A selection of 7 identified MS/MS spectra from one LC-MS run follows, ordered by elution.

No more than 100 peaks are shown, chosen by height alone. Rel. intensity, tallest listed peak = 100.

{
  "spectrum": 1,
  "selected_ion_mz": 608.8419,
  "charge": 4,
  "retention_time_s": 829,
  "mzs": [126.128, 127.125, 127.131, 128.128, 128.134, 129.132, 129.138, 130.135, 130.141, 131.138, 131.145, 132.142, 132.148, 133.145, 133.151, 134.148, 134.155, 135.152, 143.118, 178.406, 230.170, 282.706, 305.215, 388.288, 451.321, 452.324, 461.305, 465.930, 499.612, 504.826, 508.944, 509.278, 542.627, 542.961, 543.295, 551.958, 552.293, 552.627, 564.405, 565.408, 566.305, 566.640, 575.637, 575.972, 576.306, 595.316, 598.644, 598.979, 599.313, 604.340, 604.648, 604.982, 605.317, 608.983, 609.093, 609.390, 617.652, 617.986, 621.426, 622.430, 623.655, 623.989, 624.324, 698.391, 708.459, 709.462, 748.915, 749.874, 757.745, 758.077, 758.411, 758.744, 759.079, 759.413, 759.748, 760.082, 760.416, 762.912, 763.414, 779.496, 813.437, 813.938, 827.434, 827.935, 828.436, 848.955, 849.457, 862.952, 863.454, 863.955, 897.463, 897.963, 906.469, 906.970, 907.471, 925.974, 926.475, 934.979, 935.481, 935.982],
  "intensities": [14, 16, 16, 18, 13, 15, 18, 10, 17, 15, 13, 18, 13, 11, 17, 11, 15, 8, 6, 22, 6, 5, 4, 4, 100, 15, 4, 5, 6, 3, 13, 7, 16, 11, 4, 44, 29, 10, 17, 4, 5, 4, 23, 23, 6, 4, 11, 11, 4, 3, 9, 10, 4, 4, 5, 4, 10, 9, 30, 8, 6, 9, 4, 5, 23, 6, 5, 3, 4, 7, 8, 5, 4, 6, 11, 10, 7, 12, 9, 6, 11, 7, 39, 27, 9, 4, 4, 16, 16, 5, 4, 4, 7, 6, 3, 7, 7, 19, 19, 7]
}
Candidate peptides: {"[TMTpro]-K[TMTpro]RDEEEEEASGLK[TMTpro]": "99%"}
Chemical formula: C85[13C]21H177N21[15N]6O36
Error: +0.4 ppm
Cleavages seen: 8 of 12
Observed mass: 2431.338 Da
Ions assigned:
mz,ion
451.321,y1
564.405,y2
282.706,y2 2+
621.426,y3
708.459,y4
779.496,y5
504.826,b3 2+
698.391,b6 2+
465.930,b6 3+
762.912,b7 2+
508.944,b7 3+
827.434,b8 2+
551.958,b8 3+
862.952,b9 2+
575.637,b9 3+
906.469,b10 2+
604.648,b10 3+
934.979,b11 2+
623.655,b11 3+
897.463,b10-H2O 2+
925.974,b11-H2O 2+
604.340,prec-H2O 4+
305.215,intact tag
126.128,reporter
127.125,reporter
127.131,reporter
128.128,reporter
128.134,reporter
129.132,reporter
129.138,reporter
130.135,reporter
130.141,reporter
131.138,reporter
131.145,reporter
132.142,reporter
132.148,reporter
133.145,reporter
133.151,reporter
134.148,reporter
134.155,reporter
135.152,reporter
452.324,y1 M+1
509.278,b7 3+ M+1
552.293,b8 3+ M+1
552.627,b8 3+ M+2
565.408,y2 M+1
575.972,b9 3+ M+1
576.306,b9 3+ M+2
604.982,b10 3+ M+1
605.317,b10 3+ M+2
622.430,y3 M+1
623.989,b11 3+ M+1
624.324,b11 3+ M+2
709.462,y4 M+1
763.414,b7 2+ M+1
827.935,b8 2+ M+1
828.436,b8 2+ M+2
863.454,b9 2+ M+1
863.955,b9 2+ M+2
897.963,b10-H2O 2+ M+1
906.970,b10 2+ M+1
907.471,b10 2+ M+2
926.475,b11-H2O 2+ M+1
935.481,b11 2+ M+1
935.982,b11 2+ M+2

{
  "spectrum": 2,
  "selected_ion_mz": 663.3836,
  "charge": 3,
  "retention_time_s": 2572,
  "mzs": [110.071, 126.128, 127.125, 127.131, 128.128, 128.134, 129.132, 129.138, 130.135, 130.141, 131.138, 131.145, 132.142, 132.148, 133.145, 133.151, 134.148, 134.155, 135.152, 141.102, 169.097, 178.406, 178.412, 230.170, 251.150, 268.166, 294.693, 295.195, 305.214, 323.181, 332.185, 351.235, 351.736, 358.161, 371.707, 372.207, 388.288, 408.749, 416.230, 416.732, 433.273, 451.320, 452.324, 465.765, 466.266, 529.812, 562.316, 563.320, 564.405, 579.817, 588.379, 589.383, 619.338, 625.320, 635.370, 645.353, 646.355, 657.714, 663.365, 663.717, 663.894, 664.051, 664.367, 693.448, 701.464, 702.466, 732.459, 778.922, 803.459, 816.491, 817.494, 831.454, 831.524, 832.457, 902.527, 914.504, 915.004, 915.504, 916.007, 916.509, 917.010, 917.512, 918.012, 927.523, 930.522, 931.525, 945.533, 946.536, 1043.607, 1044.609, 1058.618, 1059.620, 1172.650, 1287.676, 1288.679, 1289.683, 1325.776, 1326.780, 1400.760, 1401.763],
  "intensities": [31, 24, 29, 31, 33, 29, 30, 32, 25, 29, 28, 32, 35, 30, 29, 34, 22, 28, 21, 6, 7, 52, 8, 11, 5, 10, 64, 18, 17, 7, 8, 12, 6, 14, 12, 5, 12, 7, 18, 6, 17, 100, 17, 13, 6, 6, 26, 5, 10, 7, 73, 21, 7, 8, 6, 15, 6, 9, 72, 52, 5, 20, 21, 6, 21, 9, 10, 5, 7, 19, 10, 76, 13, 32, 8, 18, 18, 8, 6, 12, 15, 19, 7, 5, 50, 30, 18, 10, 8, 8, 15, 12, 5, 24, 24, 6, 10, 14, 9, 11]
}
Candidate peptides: {"[TMTpro]-QETPAVLEDLHK[TMTpro]": "99%"}
Chemical formula: C76[13C]14H148N18[15N]4O27
Error: +2.7 ppm
Cleavages seen: 10 of 11
Observed mass: 1987.129 Da
Ions assigned:
mz,ion
451.320,y1
588.379,y2
294.693,y2 2+
701.464,y3
351.235,y3 2+
816.491,y4
408.749,y4 2+
945.533,y5
1058.618,y6
529.812,y6 2+
1325.776,y9
433.273,b1
562.316,b2
831.454,b5
930.522,b6
1043.607,b7
1172.650,b8
1287.676,b9
1400.760,b10
927.523,y5-H2O
645.353,b3-H2O
635.370,a3
803.459,a5
902.527,a6
141.102,PA-CO internal
169.097,PA internal
251.150,LH internal
268.166,PAV internal
358.161,LED internal
625.320,PAVLED internal
110.071,H immonium
305.214,intact tag
126.128,reporter
127.125,reporter
127.131,reporter
128.128,reporter
128.134,reporter
129.132,reporter
129.138,reporter
130.135,reporter
130.141,reporter
131.138,reporter
131.145,reporter
132.142,reporter
132.148,reporter
133.145,reporter
133.151,reporter
134.148,reporter
134.155,reporter
135.152,reporter
295.195,y2 2+ M+1
351.736,y3 2+ M+1
452.324,y1 M+1
563.320,b2 M+1
589.383,y2 M+1
646.355,b3-H2O M+1
702.466,y3 M+1
817.494,y4 M+1
832.457,b5 M+1
931.525,b6 M+1
946.536,y5 M+1
1044.609,b7 M+1
1059.620,y6 M+1
1288.679,b9 M+1
1289.683,b9 M+2
1326.780,y9 M+1
1401.763,b10 M+1

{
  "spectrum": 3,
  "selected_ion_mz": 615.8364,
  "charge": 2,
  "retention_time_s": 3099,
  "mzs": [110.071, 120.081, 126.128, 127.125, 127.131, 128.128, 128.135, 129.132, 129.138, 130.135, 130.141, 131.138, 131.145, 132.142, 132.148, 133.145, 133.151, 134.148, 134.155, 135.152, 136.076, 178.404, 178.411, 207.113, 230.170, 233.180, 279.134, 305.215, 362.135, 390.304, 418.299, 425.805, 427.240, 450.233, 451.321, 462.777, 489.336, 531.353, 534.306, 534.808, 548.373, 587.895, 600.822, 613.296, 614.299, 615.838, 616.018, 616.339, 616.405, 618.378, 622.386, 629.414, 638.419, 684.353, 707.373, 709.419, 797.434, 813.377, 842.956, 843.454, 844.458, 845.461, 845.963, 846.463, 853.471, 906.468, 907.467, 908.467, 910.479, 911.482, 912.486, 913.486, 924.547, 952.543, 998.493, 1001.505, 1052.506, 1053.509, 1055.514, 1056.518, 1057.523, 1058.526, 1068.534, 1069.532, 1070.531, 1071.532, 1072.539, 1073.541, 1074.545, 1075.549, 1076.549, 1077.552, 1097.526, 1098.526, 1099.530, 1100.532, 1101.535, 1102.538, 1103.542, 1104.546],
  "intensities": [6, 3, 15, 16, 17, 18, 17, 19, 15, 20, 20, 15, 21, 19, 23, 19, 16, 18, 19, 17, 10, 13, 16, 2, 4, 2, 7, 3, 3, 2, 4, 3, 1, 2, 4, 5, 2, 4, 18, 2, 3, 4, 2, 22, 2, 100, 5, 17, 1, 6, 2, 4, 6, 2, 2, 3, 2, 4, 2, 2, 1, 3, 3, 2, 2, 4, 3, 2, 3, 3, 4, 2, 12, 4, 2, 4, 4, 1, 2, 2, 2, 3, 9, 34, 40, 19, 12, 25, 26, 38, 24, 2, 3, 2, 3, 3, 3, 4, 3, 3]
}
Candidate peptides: {"[TMTpro]-IAEEDPPR": "85%", "other": "15%"}
Chemical formula: C47[13C]7H88N12[15N]2O18
Error: +0.5 ppm
Cleavages seen: 3 of 7
Observed mass: 1229.658 Da
Ions assigned:
mz,ion
613.296,y5
813.377,y7
418.299,b1
489.336,b2
618.378,b3
390.304,a1
615.838,prec 2+
305.215,intact tag
126.128,reporter
127.125,reporter
127.131,reporter
128.128,reporter
128.135,reporter
129.132,reporter
129.138,reporter
130.135,reporter
130.141,reporter
131.138,reporter
131.145,reporter
132.142,reporter
132.148,reporter
133.145,reporter
133.151,reporter
134.148,reporter
134.155,reporter
135.152,reporter
614.299,y5 M+1
616.339,prec 2+ M+1

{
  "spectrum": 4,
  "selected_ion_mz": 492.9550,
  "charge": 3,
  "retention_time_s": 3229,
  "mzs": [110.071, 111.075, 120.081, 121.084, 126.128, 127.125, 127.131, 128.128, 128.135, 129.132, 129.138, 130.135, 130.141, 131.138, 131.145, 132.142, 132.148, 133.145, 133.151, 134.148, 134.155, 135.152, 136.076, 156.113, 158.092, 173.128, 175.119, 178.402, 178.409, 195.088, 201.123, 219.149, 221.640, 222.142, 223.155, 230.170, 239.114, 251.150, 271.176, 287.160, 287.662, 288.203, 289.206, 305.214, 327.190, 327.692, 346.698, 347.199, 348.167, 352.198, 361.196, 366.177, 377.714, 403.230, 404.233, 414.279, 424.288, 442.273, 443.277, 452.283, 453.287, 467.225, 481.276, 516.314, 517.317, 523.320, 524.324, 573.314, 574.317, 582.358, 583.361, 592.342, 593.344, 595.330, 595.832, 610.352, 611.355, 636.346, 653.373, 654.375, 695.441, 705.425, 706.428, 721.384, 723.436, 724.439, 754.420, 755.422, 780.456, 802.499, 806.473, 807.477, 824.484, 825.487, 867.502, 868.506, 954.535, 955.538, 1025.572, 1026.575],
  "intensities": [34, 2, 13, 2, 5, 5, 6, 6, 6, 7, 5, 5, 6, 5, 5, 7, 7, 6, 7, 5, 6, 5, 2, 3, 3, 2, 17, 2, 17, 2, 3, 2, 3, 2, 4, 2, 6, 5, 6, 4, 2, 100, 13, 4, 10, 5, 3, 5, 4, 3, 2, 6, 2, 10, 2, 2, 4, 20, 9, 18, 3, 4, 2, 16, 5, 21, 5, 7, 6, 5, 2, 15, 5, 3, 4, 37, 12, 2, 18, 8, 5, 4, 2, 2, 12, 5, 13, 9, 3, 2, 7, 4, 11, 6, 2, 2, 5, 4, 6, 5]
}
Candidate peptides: {"[TMTpro]-FASLTHLDIR": "99%"}
Chemical formula: C61[13C]7H110N16[15N]2O18
Error: +0.7 ppm
Cleavages seen: 9 of 9
Observed mass: 1475.843 Da
Ions assigned:
mz,ion
175.119,y1
288.203,y2
403.230,y3
516.314,y4
653.373,y5
327.190,y5 2+
754.420,y6
377.714,y6 2+
867.502,y7
954.535,y8
1025.572,y9
452.283,b1
523.320,b2
610.352,b3
723.436,b4
824.484,b5
481.276,b6 2+
595.330,b8 2+
158.092,y1-NH3
271.176,y2-NH3
636.346,y5-NH3
592.342,b3-H2O
705.425,b4-H2O
806.473,b5-H2O
424.288,a1
582.358,a3
695.441,a4
173.128,SL-CO internal
201.123,SL internal
223.155,HL-CO internal
239.114,TH internal
251.150,HL internal
352.198,LTH internal
366.177,HLD internal
467.225,THLD internal
110.071,H immonium
120.081,F immonium
305.214,intact tag
126.128,reporter
127.125,reporter
127.131,reporter
128.128,reporter
128.135,reporter
129.132,reporter
129.138,reporter
130.135,reporter
130.141,reporter
131.138,reporter
131.145,reporter
132.142,reporter
132.148,reporter
133.145,reporter
133.151,reporter
134.148,reporter
134.155,reporter
135.152,reporter
111.075,H immonium M+1
121.084,F immonium M+1
289.206,y2 M+1
327.692,y5 2+ M+1
404.233,y3 M+1
453.287,b1 M+1
517.317,y4 M+1
524.324,b2 M+1
583.361,a3 M+1
593.344,b3-H2O M+1
595.832,b8 2+ M+1
611.355,b3 M+1
654.375,y5 M+1
706.428,b4-H2O M+1
724.439,b4 M+1
755.422,y6 M+1
807.477,b5-H2O M+1
825.487,b5 M+1
868.506,y7 M+1
955.538,y8 M+1
1026.575,y9 M+1

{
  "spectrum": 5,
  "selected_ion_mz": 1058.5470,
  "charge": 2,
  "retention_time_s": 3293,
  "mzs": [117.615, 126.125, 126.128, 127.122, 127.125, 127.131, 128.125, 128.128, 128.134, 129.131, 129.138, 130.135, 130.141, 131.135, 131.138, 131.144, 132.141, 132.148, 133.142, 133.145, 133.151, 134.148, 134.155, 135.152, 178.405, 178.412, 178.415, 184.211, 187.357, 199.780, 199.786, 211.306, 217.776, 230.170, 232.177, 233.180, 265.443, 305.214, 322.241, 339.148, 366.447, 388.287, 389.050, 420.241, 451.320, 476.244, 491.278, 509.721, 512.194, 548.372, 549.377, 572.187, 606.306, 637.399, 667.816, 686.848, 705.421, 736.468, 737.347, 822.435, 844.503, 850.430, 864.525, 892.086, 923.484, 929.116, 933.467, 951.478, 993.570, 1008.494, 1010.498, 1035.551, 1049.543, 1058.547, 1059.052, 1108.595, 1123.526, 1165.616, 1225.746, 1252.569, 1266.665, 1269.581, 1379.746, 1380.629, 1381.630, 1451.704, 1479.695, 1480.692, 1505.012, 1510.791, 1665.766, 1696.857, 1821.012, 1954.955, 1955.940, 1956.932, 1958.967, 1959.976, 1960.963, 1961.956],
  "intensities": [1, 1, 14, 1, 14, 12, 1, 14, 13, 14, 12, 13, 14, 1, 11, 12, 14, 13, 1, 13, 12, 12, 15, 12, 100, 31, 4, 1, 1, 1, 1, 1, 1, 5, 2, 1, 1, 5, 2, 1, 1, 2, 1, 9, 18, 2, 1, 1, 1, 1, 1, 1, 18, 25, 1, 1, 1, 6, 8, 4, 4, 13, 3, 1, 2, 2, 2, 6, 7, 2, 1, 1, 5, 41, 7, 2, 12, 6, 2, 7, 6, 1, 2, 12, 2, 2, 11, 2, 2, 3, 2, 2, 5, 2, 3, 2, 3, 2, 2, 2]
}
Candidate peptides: {"[TMTpro]-DADMLTGDEQVWK[TMTpro]": "99%"}
Chemical formula: C80[13C]14H148N18[15N]4O30S
Error: -0.4 ppm
Cleavages seen: 12 of 12
Observed mass: 2115.079 Da
Ions assigned:
mz,ion
451.320,y1
637.399,y2
736.468,y3
864.525,y4
993.570,y5
1108.595,y6
1165.616,y7
1266.665,y8
1379.746,y9
1510.791,y10
1696.857,y12
420.241,b1
491.278,b2
606.306,b3
737.347,b4
850.430,b5
951.478,b6
1008.494,b7
1123.526,b8
1252.569,b9
1380.629,b10
1479.695,b11
1665.766,b12
933.467,b6-H2O
822.435,a5
923.484,a6
1451.704,a11
1049.543,prec-H2O 2+
1058.547,prec 2+
305.214,intact tag
126.125,reporter
126.128,reporter
127.122,reporter
127.125,reporter
127.131,reporter
128.125,reporter
128.128,reporter
128.134,reporter
129.131,reporter
129.138,reporter
130.135,reporter
130.141,reporter
131.135,reporter
131.138,reporter
131.144,reporter
132.141,reporter
132.148,reporter
133.142,reporter
133.145,reporter
133.151,reporter
134.148,reporter
134.155,reporter
135.152,reporter
1059.052,prec 2+ M+1
1381.630,b10 M+1
1480.692,b11 M+1

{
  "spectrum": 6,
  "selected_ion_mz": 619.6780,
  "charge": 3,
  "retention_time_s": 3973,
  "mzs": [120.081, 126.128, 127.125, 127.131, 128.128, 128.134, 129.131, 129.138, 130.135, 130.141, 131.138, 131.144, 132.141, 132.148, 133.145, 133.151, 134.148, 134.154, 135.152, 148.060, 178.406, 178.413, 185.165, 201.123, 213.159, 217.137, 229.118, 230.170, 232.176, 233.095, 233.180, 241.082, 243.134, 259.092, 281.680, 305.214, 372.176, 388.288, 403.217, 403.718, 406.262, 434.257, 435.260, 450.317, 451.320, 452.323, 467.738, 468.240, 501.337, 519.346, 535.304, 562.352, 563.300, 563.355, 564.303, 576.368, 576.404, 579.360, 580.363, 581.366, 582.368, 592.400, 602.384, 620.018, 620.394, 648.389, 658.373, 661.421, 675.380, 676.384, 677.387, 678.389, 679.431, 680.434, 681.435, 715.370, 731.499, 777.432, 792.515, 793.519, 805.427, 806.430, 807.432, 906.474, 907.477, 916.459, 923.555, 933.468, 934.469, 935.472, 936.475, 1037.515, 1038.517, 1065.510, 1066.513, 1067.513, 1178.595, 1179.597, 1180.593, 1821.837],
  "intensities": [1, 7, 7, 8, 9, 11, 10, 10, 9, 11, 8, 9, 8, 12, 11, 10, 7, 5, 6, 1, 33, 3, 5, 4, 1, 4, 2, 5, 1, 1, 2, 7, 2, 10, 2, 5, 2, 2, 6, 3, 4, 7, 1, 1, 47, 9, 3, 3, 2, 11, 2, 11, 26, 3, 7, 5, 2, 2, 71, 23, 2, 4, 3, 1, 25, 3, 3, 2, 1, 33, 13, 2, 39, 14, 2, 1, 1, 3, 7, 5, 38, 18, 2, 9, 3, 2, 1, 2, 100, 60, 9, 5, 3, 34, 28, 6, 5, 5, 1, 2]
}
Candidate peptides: {"[TMTpro]-EELEEMLVEK[TMTpro]": "99%"}
Chemical formula: C69[13C]14H139N13[15N]4O27S
Error: +1.3 ppm
Cleavages seen: 9 of 9
Observed mass: 1856.012 Da
Ions assigned:
mz,ion
451.320,y1
580.363,y2
679.431,y3
792.515,y4
923.555,y5
434.257,b1
563.300,b2
676.384,b3
805.427,b4
934.469,b5
1065.510,b6
1178.595,b7
562.352,y2-H2O
281.680,y2-H2O 2+
661.421,y3-H2O
658.373,b3-H2O
916.459,b5-H2O
406.262,a1
535.304,a2
648.389,a3
777.432,a4
906.474,a5
1037.515,a6
185.165,LV-CO internal
201.123,VE-CO internal
213.159,LV internal
229.118,VE internal
241.082,EE-H2O internal
243.134,EL internal
259.092,EE internal
372.176,ELE internal
305.214,intact tag
126.128,reporter
127.125,reporter
127.131,reporter
128.128,reporter
128.134,reporter
129.131,reporter
129.138,reporter
130.135,reporter
130.141,reporter
131.138,reporter
131.144,reporter
132.141,reporter
132.148,reporter
133.145,reporter
133.151,reporter
134.148,reporter
134.154,reporter
135.152,reporter
435.260,b1 M+1
452.323,y1 M+1
563.355,y2-H2O M+1
564.303,b2 M+1
581.366,y2 M+1
582.368,y2 M+2
677.387,b3 M+1
678.389,b3 M+2
680.434,y3 M+1
681.435,y3 M+2
793.519,y4 M+1
806.430,b4 M+1
807.432,b4 M+2
907.477,a5 M+1
935.472,b5 M+1
936.475,b5 M+2
1038.517,a6 M+1
1066.513,b6 M+1
1067.513,b6 M+2
1179.597,b7 M+1
1180.593,b7 M+2

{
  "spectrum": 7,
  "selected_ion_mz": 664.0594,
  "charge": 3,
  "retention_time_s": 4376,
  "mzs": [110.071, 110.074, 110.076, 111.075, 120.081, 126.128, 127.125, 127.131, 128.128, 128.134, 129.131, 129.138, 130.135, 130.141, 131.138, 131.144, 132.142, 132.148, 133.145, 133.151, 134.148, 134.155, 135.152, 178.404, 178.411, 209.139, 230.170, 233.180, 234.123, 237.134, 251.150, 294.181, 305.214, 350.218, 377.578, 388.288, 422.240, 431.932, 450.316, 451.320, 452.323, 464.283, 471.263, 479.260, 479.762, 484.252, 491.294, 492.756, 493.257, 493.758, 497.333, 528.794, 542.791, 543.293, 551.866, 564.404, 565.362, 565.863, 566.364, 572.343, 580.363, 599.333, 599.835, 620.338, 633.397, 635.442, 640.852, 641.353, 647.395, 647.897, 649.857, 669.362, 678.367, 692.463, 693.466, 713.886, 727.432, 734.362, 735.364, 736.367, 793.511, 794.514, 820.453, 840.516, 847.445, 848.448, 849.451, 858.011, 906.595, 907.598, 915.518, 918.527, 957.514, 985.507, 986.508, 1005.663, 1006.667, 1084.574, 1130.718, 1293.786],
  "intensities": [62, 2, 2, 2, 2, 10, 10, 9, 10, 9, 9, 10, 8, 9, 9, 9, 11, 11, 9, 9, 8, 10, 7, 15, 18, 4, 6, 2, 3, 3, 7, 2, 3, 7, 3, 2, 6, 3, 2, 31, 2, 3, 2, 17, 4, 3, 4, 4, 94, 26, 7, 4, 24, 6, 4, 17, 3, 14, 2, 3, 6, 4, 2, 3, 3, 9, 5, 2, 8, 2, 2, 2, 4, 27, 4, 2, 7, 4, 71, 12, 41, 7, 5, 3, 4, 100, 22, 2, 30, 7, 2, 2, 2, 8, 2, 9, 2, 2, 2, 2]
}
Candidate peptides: {"[TMTpro]-WEDIHVITGALK[TMTpro]": "99%"}
Chemical formula: C80[13C]14H150N18[15N]4O24
Error: +1.0 ppm
Cleavages seen: 11 of 11
Observed mass: 1989.156 Da
Ions assigned:
mz,ion
451.320,y1
564.404,y2
635.442,y3
692.463,y4
793.511,y5
906.595,y6
1005.663,y7
491.294,b1
620.338,b2
735.364,b3
848.448,b4
985.507,b5
493.257,b5 2+
1084.574,b6
542.791,b6 2+
599.333,b7 2+
649.857,b8 2+
678.367,b9 2+
713.886,b10 2+
484.252,b5-H2O 2+
640.852,b8-H2O 2+
669.362,b9-H2O 2+
820.453,a4
957.514,a5
209.139,HV-CO internal
237.134,HV internal
251.150,IH internal
350.218,IHV internal
110.071,H immonium
305.214,intact tag
126.128,reporter
127.125,reporter
127.131,reporter
128.128,reporter
128.134,reporter
129.131,reporter
129.138,reporter
130.135,reporter
130.141,reporter
131.138,reporter
131.144,reporter
132.142,reporter
132.148,reporter
133.145,reporter
133.151,reporter
134.148,reporter
134.155,reporter
135.152,reporter
111.075,H immonium M+1
452.323,y1 M+1
493.758,b5 2+ M+1
543.293,b6 2+ M+1
599.835,b7 2+ M+1
641.353,b8-H2O 2+ M+1
693.466,y4 M+1
736.367,b3 M+1
794.514,y5 M+1
849.451,b4 M+1
907.598,y6 M+1
986.508,b5 M+1
1006.667,y7 M+1

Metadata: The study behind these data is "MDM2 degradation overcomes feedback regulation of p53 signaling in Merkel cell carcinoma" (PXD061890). Biological source: Homo sapiens. The enzyme used for digestion was trypsin. The instrument was Orbitrap Fusion Lumos, and the fragmentation method was HCD.